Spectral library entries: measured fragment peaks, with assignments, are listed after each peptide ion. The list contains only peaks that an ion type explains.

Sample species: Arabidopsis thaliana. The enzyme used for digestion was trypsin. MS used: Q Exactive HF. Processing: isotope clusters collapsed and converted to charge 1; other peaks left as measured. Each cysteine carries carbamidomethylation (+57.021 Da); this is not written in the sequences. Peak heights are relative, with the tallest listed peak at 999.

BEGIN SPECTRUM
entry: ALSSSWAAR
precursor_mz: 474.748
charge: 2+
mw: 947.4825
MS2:
86.10|597 [L/I immonium]
147.08|28 [int. SS-CO]
157.13|999 [a2]
159.09|24 [W immonium]
173.13|39 [int. LS-CO]
175.07|32 [int. SS]
175.12|91 [y1]
183.11|36 [int. LS-H2O]
185.13|401 [b2]
201.12|145 [int. LS]
244.17|37 [a3]
246.16|41 [y2]
254.15|30 [b3-H2O]
272.16|53 [b3]
317.19|78 [y3]
330.17|12 [y6-H2O^2+]
341.18|13 [b4-H2O]
373.68|17 [y7-H2O^2+]
430.23|41 [y8-H2O^2+]
465.74|33 [parent-H2O^2+]
503.27|106 [y4]
590.31|163 [y5]
677.34|184 [y6]
746.35|12 [y7-H2O]
764.37|764 [y7]
END SPECTRUM
Confidence: almost certain

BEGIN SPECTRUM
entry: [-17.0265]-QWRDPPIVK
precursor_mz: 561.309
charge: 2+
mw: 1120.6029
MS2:
84.04|44 [a1]
84.08|110 [K-NH3 immonium]
86.10|361 [L/I immonium]
101.07|58 [Q immonium]
129.10|249 [y1-H2O]
130.09|154 [y1-NH3]
147.11|345 [y1]
159.09|13 [W immonium]
228.17|36 [y2-H2O]
246.18|187 [y2]
308.20|30 [int. PPI]
407.27|34 [int. PPIV]
456.32|29 [y4]
553.37|504 [y5]
569.25|670 [b4]
666.30|320 [b5]
735.36|71 [a6]
763.35|80 [b6]
848.44|135 [a7]
876.43|310 [b7]
947.51|99 [a8]
975.50|147 [b8]
1121.61|999 [parent]
END SPECTRUM
Confidence: almost certain

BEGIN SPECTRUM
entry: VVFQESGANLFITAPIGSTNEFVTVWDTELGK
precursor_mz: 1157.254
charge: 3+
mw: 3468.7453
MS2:
268.17|69 [int. PIG]
276.13|54 [int. FQ]
317.22|76 [y3]
446.26|41 [y4]
474.27|38 [b4]
547.31|79 [y5]
662.34|137 [y6]
690.34|38 [b6]
703.36|45 [y12-H2O^2+]
818.40|96 [b8]
848.41|460 [y7]
932.45|170 [b9]
947.48|150 [y8]
1028.50|119 [b10-NH3]
1045.53|509 [b10]
1048.53|443 [y9]
1147.60|132 [y10]
1192.60|175 [b11]
1288.65|36 [b12-NH3]
1294.67|197 [y11]
1305.69|92 [b12]
1388.72|94 [b13-H2O]
1423.72|52 [y12]
1459.75|49 [b14-H2O]
1477.77|52 [b14]
1537.75|109 [y13]
1638.81|70 [y14]
1725.84|82 [y15]
1782.85|226 [y16]
1974.98|136 [y18-H2O]
1992.99|999 [y18]
2064.03|119 [y19]
END SPECTRUM
Confidence: almost certain

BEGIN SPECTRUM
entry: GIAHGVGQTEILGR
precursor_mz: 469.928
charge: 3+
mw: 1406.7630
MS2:
101.07|60 [Q immonium]
102.06|152 [E immonium]
110.07|100 [H immonium]
143.12|318 [a2]
158.09|54 [y1-NH3]
171.11|111 [b2]
175.12|156 [y1]
186.09|68 [int. GQ]
203.10|60 [int. TE-CO]
209.10|84 [int. AH]
215.11|52 [y2-NH3]
229.66|67 [y4^2+]
231.10|111 [int. TE]
232.14|384 [y2]
328.20|55 [y3-NH3]
345.22|848 [y3]
365.19|51 [int. AHGV]
379.21|72 [b4]
411.22|46 [b9^2+]
436.23|61 [b5]
458.31|999 [y4]
466.74|70 [b10-H2O^2+]
507.30|70 [a6]
535.30|238 [b6]
569.34|106 [y5-H2O]
587.35|399 [y5]
592.32|140 [b7]
688.40|347 [y6]
720.38|253 [b8]
803.41|233 [b9-H2O]
804.40|58 [b9-NH3]
821.42|55 [b9]
933.44|53 [b10-NH3]
950.47|145 [b10]
END SPECTRUM
Confidence: almost certain

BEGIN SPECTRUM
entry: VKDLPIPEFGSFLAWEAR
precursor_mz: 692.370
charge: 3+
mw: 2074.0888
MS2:
159.09|47 [W immonium]
175.12|135 [y1]
199.11|144 [int. PE-CO]
205.10|43 [int. FG]
211.14|110 [b2-NH3]
227.10|317 [int. PE]
228.17|40 [b2]
233.16|132 [int. FL-CO]
246.16|187 [y2]
261.16|208 [int. FL]
277.12|27 [int. EF]
326.17|59 [b3-NH3]
374.17|81 [int. PEF]
375.20|157 [y3]
456.28|100 [b4]
553.33|91 [b5]
561.28|528 [y4]
632.31|999 [y5]
638.42|84 [a6]
665.30|30 [int. PEFGSF]
666.42|357 [b6]
696.34|50 [y12-H2O^2+]
745.40|514 [y6]
892.48|325 [y7]
979.50|163 [y8]
1036.52|432 [y9]
1165.60|44 [y10-H2O]
1183.59|392 [y10]
1312.63|94 [y11]
1330.69|87 [b12]
1409.68|258 [y12]
END SPECTRUM
Confidence: almost certain